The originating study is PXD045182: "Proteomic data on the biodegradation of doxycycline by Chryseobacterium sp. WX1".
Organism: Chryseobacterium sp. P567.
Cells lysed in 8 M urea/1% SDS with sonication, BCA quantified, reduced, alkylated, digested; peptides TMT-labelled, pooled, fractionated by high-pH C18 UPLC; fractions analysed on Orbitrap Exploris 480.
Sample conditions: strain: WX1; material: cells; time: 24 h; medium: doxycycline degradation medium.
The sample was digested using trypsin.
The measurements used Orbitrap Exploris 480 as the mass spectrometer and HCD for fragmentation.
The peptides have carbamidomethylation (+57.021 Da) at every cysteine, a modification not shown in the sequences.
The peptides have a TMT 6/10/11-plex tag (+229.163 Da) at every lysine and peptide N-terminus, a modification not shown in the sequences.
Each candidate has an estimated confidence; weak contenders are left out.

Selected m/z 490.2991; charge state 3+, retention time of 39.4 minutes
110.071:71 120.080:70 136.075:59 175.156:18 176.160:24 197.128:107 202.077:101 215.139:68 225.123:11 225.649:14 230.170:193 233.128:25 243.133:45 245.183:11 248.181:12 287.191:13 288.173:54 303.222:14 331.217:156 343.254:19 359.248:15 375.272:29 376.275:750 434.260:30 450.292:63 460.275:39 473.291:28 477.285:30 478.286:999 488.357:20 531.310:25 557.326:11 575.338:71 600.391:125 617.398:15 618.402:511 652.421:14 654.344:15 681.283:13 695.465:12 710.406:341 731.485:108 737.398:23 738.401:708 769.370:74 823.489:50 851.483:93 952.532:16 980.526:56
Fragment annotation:
120.080  F immonium
136.075  Y immonium
215.139  IE-CO internal
225.123  IE-H2O internal
230.170  intact tag
243.133  IE internal
245.183  y2 2+
303.222  a1
331.217  b1
359.248  y1-NH3
376.275  y1
450.292  a2
460.275  b2-H2O
478.286  b2
557.326  b3-H2O
575.338  b3
600.391  y3-H2O
618.402  y3
710.406  a4
731.485  y4
738.401  b4
823.489  a5
851.483  b5
952.532  a6
980.526  b6
Proposed peptides:
  TFPYIEIK	99%
PTMs: only the fixed ones
Chemical formula: C66[13C]8H115N11[15N]2O17
Monoisotopic mass: 1467.8743 Da
Error: +0.8 ppm
Matched intensity: 85%
Bonds covered: 7 of 7
Termini: one end was not made by the enzyme